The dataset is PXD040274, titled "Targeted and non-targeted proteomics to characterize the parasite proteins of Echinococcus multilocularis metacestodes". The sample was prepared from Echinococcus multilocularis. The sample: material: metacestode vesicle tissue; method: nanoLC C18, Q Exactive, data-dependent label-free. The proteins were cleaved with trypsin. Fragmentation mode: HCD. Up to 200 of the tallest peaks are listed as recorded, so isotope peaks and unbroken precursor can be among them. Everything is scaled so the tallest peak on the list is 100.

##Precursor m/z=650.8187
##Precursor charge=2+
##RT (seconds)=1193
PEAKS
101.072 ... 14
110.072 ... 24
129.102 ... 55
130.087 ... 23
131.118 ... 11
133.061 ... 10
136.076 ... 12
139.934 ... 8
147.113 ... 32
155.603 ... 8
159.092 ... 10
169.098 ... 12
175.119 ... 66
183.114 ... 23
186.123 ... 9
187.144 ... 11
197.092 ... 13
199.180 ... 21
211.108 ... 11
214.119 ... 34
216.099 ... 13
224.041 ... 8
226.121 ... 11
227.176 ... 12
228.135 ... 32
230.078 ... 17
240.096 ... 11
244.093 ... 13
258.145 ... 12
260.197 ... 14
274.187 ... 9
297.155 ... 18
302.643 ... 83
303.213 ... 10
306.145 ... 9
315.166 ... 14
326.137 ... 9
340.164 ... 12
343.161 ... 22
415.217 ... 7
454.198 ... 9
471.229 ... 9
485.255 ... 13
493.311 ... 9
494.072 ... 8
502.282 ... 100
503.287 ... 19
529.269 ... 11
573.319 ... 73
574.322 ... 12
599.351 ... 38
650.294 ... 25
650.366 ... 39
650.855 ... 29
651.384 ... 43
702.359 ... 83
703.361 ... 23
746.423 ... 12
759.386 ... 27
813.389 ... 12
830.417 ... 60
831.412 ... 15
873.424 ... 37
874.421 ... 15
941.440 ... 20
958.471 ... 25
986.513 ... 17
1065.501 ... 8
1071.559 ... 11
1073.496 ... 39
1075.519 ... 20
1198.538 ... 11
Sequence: LNDQQEAPMVR (prob. 99%)
PTMs: none | Molecular formula: C53H89N17O19S | Calculated mass: 1299.6241 Da | Precursor mass error: -1.0 ppm | Intensity explained: 45% | Backbone bonds with an ion: 8 of 10 | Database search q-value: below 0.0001 | Protein match: Deoxyhypusine hydroxylase (A0A068Y6U4)
Interpreted peaks: 101.07 (immonium Q); 169.10 (internal-AP); 175.12 (y1+); 211.11 (b2-NH3+); 216.10 (internal-DQ-CO); 228.14 (b2+); 230.08 (internal-ND); 244.09 (internal-DQ); 274.19 (y2+); 315.17 (a3+); 326.14 (b3-NH3+); 343.16 (b3+); 454.20 (b4-NH3+); 471.23 (b4+); 485.26 (y4-NH3+); 502.28 (y4+); 503.29 (y4+ 13C); 573.32 (y5+); 574.32 (y5+ 13C); 702.36 (y6+); 703.36 (y6+ 13C); 813.39 (y7-NH3+); 830.42 (y7+); 941.44 (y8-NH3+); 958.47 (y8+); 1073.50 (y9+)